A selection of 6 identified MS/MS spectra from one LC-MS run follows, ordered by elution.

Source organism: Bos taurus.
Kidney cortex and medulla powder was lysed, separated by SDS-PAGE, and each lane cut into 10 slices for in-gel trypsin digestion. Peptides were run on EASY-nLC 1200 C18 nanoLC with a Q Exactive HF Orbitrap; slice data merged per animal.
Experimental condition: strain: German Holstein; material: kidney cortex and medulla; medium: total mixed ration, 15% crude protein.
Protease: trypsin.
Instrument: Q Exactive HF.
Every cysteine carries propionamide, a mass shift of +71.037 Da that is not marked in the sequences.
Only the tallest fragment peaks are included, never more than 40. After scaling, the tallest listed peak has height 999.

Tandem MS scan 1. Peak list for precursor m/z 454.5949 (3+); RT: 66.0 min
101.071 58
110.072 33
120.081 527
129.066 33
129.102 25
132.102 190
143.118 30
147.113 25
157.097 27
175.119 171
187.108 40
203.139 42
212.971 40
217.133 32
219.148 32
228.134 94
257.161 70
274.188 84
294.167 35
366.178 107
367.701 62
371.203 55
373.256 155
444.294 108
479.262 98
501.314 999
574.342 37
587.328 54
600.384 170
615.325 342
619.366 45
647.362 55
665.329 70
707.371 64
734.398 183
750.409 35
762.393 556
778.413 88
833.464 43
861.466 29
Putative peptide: DVRPFFVGAVVR
Reliability: 99%
Error: +1.0 ppm; Share of listed intensity explained: 78%
Fragment assignments:
101.071,internal GA-CO
120.081,imm(F)
129.066,internal GA
129.102,internal VG-CO
157.097,internal VG
175.119,y1
187.108,a2
228.134,internal VGA
257.161,y2-NH3
274.188,y2
371.203,b3
373.256,y3
444.294,y4
501.314,y5
574.342,y10^2
587.328,a5
600.384,y6
615.325,b5
734.398,a6
762.393,b6
833.464,a7
861.466,b7
Probably co-isolated: IDHILDAL, 2+, precursor 455.26. Ions: y1 132.102, y2 203.139, b3 366.178, b4 479.262, b6 707.371, b7 778.413

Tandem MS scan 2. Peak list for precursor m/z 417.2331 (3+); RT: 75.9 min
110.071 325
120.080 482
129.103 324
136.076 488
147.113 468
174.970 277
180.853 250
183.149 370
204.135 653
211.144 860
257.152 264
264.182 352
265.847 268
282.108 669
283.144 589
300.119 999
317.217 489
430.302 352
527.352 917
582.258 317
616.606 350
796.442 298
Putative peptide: YFPDSIPLIGK
Reliability: 99%
Error: +1.6 ppm; Share of listed intensity explained: 77%
Fragment assignments:
120.080,imm(F)
129.103,y1-H2O
136.076,imm(Y)
147.113,y1
183.149,internal IP-CO
204.135,y2
211.144,internal IP
264.182,y5^2
282.108,internal PDS-H2O
283.144,a2
300.119,internal PDS
317.217,y3
430.302,y4
527.352,y5

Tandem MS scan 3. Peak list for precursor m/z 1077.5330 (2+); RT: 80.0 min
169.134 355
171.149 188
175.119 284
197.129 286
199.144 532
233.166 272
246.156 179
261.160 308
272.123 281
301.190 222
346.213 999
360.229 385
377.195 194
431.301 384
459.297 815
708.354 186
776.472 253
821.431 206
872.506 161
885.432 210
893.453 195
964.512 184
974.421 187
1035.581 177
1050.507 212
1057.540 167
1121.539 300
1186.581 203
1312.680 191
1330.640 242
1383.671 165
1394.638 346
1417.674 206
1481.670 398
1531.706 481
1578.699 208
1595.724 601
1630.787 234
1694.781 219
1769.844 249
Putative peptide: VVFLVNSGSEANDLAM(ox)LMAR with an M+1 precursor
Reliability: 90%
Share of listed intensity explained: 70%
Fragment assignments:
171.149,a2
175.119,y1
199.144,b2
233.166,internal FL-CO
246.156,y2
261.160,internal FL
346.213,b3
360.229,internal VFL
377.195,y3
431.301,a4
459.297,b4
708.354,y6
821.431,y7
1050.507,y9
1057.540,y10-CH4SO
1121.539,y10
1186.581,y11-CH4SO
1330.640,y13-CH4SO
1394.638,y13
1417.674,y14-CH4SO
1481.670,y14
1578.699,y15-NH3
1595.724,y15
1630.787,y16-CH4SO
1694.781,y16

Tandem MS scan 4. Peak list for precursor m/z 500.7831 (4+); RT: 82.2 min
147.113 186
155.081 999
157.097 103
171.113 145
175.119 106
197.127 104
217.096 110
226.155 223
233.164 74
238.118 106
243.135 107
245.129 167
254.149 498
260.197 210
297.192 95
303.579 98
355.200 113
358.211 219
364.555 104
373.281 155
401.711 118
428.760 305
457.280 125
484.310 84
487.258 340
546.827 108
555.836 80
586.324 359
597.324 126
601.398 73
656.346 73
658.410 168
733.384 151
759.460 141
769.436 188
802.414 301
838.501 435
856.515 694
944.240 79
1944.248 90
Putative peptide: VPFLEFSAPGVPTGVELLK
Reliability: 99%
Error: +0.1 ppm; Share of listed intensity explained: 77%
Fragment assignments:
147.113,y1
155.081,internal PG
157.097,internal GV
197.127,b2
243.135,internal LE
245.129,internal PF
254.149,internal PGV
260.197,y2
355.200,internal GVPT
358.211,internal PFL
373.281,y3
428.760,y8^2
457.280,b4
484.310,y4-H2O
487.258,internal PFLE
586.324,b5
597.324,internal PTGVEL
601.398,y5
658.410,y6
733.384,b6
759.460,y7
802.414,b7-H2O
838.501,y8-H2O
856.515,y8

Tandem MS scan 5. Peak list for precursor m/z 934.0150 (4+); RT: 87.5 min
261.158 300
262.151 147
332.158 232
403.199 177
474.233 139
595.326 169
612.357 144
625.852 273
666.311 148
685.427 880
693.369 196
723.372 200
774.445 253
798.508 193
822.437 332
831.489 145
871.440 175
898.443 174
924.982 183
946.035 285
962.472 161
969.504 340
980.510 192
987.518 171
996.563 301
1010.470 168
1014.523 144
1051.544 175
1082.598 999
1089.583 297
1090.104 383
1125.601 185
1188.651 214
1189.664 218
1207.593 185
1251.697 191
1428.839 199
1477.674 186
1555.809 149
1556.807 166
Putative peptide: VVSATHQVFLPAYAAWTTELGNLQSHLIPTLLNK
Reliability: 90%
Error: +7.2 ppm; Share of listed intensity explained: 60%
Fragment assignments:
261.158,y2
332.158,internal PAY
403.199,internal PAYA
474.233,internal PAYAA
595.326,b6
625.852,b12^2
685.427,y6
723.372,b7
774.445,y14^2
798.508,y7
822.437,b8
871.440,b16^2
946.035,y17^2
969.504,b9
996.563,y18^2
1082.598,b10
1089.583,y19^2
1555.809,b15
1556.807,b15 13C

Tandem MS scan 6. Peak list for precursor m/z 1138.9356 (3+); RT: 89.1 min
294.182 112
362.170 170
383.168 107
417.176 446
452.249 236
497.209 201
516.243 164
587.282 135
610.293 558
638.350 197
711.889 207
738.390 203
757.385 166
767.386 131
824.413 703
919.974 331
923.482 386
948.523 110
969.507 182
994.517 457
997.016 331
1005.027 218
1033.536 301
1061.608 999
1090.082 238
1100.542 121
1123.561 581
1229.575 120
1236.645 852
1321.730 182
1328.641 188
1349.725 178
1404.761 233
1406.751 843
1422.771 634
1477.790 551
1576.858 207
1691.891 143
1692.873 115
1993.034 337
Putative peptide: SGTHNIKPLLPYTPGFDVAGIIEAVGESVSAFK
Reliability: 99%
Error: -0.6 ppm; Share of listed intensity explained: 94%
Fragment assignments:
294.182,y2
362.170,internal PYT
383.168,b4
417.176,internal PGFD
452.249,y4
497.209,b5
516.243,internal PYTPG
587.282,internal PGFDVA
610.293,b6
638.350,y6
711.889,b13^2
738.390,b7
767.386,y7
824.413,y8
919.974,b17^2
923.482,y9
948.523,b9
969.507,b18^2
994.517,y10
997.016,y20^2
1005.027,b19^2
1033.536,b20^2
1061.608,b10
1090.082,b21^2
1123.561,y11
1236.645,y12
1321.730,b12
1349.725,y13
1404.761,b13-H2O
1406.751,y14
1422.771,b13
1477.790,y15
1576.858,b15
1691.891,y17
1993.034,y20